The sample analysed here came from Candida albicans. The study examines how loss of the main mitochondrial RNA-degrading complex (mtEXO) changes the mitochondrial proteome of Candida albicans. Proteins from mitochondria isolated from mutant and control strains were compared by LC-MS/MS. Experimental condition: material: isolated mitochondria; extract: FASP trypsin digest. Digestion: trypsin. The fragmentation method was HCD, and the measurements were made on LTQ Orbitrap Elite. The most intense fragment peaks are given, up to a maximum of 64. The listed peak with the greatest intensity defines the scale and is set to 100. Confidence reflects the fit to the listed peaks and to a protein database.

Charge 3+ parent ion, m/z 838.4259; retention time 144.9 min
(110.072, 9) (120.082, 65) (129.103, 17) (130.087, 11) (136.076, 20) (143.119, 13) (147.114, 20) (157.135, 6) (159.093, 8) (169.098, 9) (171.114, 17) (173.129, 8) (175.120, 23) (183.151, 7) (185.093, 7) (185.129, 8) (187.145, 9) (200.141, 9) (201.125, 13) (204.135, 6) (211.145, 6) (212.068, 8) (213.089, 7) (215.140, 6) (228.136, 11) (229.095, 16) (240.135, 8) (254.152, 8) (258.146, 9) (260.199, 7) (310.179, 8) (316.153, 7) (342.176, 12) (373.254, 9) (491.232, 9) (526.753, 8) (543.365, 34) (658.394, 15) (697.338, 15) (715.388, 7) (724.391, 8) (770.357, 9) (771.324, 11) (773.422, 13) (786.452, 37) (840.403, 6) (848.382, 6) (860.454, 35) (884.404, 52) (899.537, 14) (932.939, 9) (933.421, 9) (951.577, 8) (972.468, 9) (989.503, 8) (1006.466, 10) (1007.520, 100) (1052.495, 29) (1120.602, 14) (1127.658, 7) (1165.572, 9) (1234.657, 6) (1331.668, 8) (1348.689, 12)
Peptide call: IPDSLEDNPAINNIFSDDGIVVR
Certainty: near certain
Calculated monoisotopic mass: 2512.2445 Da
Backbone bonds with an ion: 14 of 22
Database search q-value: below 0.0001
Protein: Protein-serine/threonine kinase (PDK2, A0A1D8PTU9)
Organism: Candida albicans
Ion assignments: 120.08 (imm F) | 143.12 (internal GI-CO) | 157.14 (internal AI-CO) | 169.10 (internal PA) | 171.11 (internal GI) | 173.13 (internal SL-CO) | 175.12 (y1) | 183.15 (a2) | 185.09 (internal PD-CO) | 185.13 (internal AI) | 200.14 (internal IN-CO) | 201.13 (internal SL) | 211.15 (b2) | 213.09 (internal PD) | 228.14 (internal IN) | 229.10 (internal NN) | 316.15 (internal DSL) | 342.18 (internal INN) | 373.25 (y3) | 543.37 (y5) | 658.39 (y6) | 770.36 (b7) | 773.42 (y7) | 860.45 (y8) | 884.40 (b8) | 989.50 (y9-H2O) | 1007.52 (y9) | 1052.50 (b10) | 1120.60 (y10) | 1165.57 (b11) | 1234.66 (y11) | 1331.67 (y12-NH3) | 1348.69 (y12)